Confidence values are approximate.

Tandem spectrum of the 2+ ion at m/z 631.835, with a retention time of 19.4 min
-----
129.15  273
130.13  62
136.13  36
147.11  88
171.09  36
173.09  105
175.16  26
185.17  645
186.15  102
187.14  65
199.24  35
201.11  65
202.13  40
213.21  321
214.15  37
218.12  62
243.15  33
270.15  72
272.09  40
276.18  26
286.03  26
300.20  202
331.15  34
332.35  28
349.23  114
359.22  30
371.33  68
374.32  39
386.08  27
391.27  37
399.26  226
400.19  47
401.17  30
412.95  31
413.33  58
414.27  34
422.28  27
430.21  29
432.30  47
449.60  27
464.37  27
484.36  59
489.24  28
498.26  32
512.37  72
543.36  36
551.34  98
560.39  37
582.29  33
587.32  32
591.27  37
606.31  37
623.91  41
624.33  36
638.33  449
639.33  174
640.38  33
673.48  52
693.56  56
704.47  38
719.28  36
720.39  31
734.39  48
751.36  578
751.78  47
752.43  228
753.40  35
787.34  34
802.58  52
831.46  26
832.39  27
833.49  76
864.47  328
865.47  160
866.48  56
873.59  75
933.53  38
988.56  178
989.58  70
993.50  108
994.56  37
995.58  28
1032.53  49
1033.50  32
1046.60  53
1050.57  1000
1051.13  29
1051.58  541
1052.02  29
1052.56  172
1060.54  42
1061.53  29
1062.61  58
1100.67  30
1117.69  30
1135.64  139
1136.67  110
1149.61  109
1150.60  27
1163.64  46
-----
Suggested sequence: VIGEILSSDSSR - 0.99
Formula: C52H91N15O21; Explained intensity: 50%; Backbone bonds with an ion: 10 of 11; Source protein: Transcriptional regulator, ArsR family (Nmar_1359, A9A2L6); Location: 24-35; Organism: Nitrosopumilus maritimus; Observed mass: 1261.655 Da; Order not fixed by the main ion series: none
Annotated peaks:
175.16 y1
185.17 a2
213.21 b2
270.15 b3
349.23 y3
371.33 a4
399.26 b4
400.19 b4 M+1
464.37 y4
484.36 a5
512.37 b5
551.34 y5
638.33 y6
639.33 y6 M+1
734.39 y7-NH3
751.36 y7
864.47 y8
865.47 y8 M+1
993.50 y9
994.56 y9 M+1
1032.53 y10-H2O
1050.57 y10
1163.64 y11

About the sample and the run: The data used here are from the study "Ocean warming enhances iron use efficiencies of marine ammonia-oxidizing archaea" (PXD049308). Source species: Nitrosopumilus maritimus SCM1. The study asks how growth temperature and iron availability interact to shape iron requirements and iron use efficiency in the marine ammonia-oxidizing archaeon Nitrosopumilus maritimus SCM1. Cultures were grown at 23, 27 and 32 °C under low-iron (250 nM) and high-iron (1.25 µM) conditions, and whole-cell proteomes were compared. Enzyme: trypsin. Tandem mass spectra were obtained on Orbitrap Fusion. Fragment tolerance: 0.5 m/z.